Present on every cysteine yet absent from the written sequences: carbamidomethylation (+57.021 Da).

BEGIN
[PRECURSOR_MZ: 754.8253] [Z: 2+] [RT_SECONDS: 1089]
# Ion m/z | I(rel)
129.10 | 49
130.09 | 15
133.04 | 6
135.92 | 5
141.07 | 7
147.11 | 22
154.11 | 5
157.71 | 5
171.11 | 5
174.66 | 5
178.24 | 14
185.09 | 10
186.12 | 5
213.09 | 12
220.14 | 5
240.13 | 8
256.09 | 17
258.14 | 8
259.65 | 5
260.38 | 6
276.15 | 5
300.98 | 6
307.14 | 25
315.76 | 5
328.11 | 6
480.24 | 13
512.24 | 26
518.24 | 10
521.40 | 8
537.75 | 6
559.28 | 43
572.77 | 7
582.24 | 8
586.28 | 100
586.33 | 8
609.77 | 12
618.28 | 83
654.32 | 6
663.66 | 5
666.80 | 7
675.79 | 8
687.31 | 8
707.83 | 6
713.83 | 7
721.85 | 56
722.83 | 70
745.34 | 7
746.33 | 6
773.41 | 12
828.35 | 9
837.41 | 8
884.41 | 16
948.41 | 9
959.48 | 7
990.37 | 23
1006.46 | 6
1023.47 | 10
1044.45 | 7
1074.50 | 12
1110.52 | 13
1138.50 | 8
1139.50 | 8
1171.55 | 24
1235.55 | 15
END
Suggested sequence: ASDPDADRVGM[+15.9949]ACK - near certain, 99%
Formula: C58H97N19O24S2
Share of listed intensity explained: 62%
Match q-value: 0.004
Observed mass: 1507.636 Da
Peptide ends: one end was not made by the enzyme
Peak identities: 129.10 [y1-H2O]; 130.09 [y1-NH3]; 133.04 [imm. C(cam)]; 141.07 [b2-H2O]; 147.11 [y1]; 256.09 [b3-H2O]; 307.14 [y2]; 328.11 [internal DPD]; 480.24 [y9-CH4SO²⁺]; 512.24 [y9²⁺]; 518.24 [y5-CH4SO]; 582.24 [y5]; 586.28 [y11-CH4SO²⁺]; 609.77 [y11-NH3²⁺]; 618.28 [y11²⁺]; 654.32 [internal PDADRV]; 675.79 [y12²⁺]; 722.83 [precursor-CH4SO²⁺]; 773.41 [y7-CH4SO]; 828.35 [b8]; 837.41 [y7]; 959.48 [y9-CH4SO]; 1023.47 [y9]; 1074.50 [y10-CH4SO]; 1138.50 [y10]; 1139.50 [y10 isotope]; 1171.55 [y11-CH4SO]; 1235.55 [y11]

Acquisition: The sample was taken from Prevotella intermedia ATCC 25611 = DSM 20706. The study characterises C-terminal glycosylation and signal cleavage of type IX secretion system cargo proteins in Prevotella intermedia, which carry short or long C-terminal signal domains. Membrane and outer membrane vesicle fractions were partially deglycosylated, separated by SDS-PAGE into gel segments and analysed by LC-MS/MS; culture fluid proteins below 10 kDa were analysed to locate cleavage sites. Recorded for this sample: strain: ATCC 25611; medium: brain-heart infusion and tryptic soy broth with hemin, vitamin K and cysteine; time: 24 h growth. Digestion of the proteins employed trypsin. Spectra from Orbitrap Fusion Lumos.